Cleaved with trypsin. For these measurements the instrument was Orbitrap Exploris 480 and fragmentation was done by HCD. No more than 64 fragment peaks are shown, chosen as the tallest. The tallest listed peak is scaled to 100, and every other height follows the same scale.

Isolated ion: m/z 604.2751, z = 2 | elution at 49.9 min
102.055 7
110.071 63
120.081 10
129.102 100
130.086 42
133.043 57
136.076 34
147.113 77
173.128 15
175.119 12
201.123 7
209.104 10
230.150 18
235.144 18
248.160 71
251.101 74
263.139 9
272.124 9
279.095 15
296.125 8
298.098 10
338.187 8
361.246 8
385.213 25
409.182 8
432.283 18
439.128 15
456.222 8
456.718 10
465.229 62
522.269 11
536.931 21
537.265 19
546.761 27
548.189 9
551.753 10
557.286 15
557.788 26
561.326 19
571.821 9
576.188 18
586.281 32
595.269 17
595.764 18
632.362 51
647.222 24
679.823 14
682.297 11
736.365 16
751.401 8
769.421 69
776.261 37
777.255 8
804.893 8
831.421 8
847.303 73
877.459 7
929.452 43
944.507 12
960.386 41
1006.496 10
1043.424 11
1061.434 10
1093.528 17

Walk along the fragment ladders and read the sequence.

The precursor is at m/z 604.2751, its charge is 2+, and its neutral mass is 1206.536 Da.

y ladder as read from the C-terminus, with water plus a proton (19.018) as the base:
y1 147.113: +128.095 = K
y2 248.160: +101.047 = T
y3 361.246: +113.086 = L/I
y4 432.283: +71.037 = A
y5 561.326: +129.043 = E
y6 632.362: +71.036 = A
y7 769.421: +137.059 = H
y8 929.452: +160.031 = C(+57.02)
Going from the last y ion to the whole peptide (MH+): 278.09 = tentatively D + Y, or F + M, or M + M(+15.99), order unknown

From the N-terminus, the b series, with one proton (1.007) as its origin:
b2 279.095: +278.088 = tentatively D + Y, or M + M(+15.99), order unknown
b3 439.128: +160.033 = C(+57.02)
b4 576.188: +137.060 = H
b5 647.222: +71.034 = A
b6 776.261: +129.039 = E
b7 847.303: +71.042 = A
b8 960.386: +113.083 = L/I
b9 1061.434: +101.048 = T
From the final b ion to the whole peptide (MH+ minus water): 128.10 = K

So far the sequence reads <gap 278.088>C(cam)HAEALTK, with masses in place of the unread parts. Any L could be I.

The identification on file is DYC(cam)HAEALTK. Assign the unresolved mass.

The gap of 278.088 is DY, calculated 278.090.
Peptide mass: 1206.534 Da (calculated).

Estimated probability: 0.99
Fragment assignments: 102.055 is immonium E | 110.071 is immonium H | 129.102 is y1-H2O | 130.086 is y1-NH3 | 133.043 is immonium C(cam) | 136.076 is immonium Y | 147.113 is y1 | 209.104 is internal HA | 230.150 is y2-H2O | 248.160 is y2 | 251.101 is a2 | 272.124 is internal AEA | 279.095 is b2 | 298.098 is internal C(cam)H | 361.246 is y3 | 385.213 is y7(2+) | 409.182 is internal HAEA | 432.283 is y4 | 439.128 is b3 | 456.222 is y8-H2O(2+) | 456.718 is y8-NH3(2+) | 465.229 is y8(2+) | 546.761 is y9(2+) | 548.189 is a4 | 561.326 is y5 | 576.188 is b4 | 595.269 is precursor-H2O(2+) | 595.764 is precursor-NH3(2+) | 632.362 is y6 | 647.222 is b5 | 769.421 is y7 | 776.261 is b6 | 847.303 is b7 | 929.452 is y8 | 960.386 is b8 | 1043.424 is b9-H2O | 1061.434 is b9